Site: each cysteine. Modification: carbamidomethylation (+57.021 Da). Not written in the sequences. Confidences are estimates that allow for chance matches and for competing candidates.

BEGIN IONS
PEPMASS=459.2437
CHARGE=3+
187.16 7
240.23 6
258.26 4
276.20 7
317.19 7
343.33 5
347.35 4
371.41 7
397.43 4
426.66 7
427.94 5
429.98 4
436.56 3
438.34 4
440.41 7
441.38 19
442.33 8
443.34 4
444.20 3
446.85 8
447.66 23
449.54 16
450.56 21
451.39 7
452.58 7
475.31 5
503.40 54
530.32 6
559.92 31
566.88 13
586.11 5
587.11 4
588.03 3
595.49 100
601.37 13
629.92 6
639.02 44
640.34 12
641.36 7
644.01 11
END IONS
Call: VSALSEKGEGAATR
Confidence in the match: 0.99
Modified residues: none
Calculated monoisotopic mass: 1374.7103 Da
Intensity explained: 54%
Bond coverage: 8 of 13
Marked peaks: 187.16 b2, 240.23 b3-H2O, 276.20 y2, 347.35 y3, 371.41 b4, 475.31 y5, 503.40 y10(2+), 559.92 y11(2+), 595.49 y12(2+), 601.37 b13(2+), 639.02 y13(2+)

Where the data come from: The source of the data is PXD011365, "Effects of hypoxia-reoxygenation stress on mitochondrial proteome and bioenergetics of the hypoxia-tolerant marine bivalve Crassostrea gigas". The sample analysed here came from Magallana gigas. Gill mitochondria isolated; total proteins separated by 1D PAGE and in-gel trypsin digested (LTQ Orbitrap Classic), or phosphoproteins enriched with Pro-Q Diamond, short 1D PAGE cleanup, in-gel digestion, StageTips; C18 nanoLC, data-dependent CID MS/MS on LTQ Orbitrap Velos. Recorded for this sample: material: gill mitochondria; extract: phosphoprotein-enriched mitochondrial proteins. Proteins were subjected to digestion with trypsin. The fragment scans are low resolution (about ±0.5 m/z).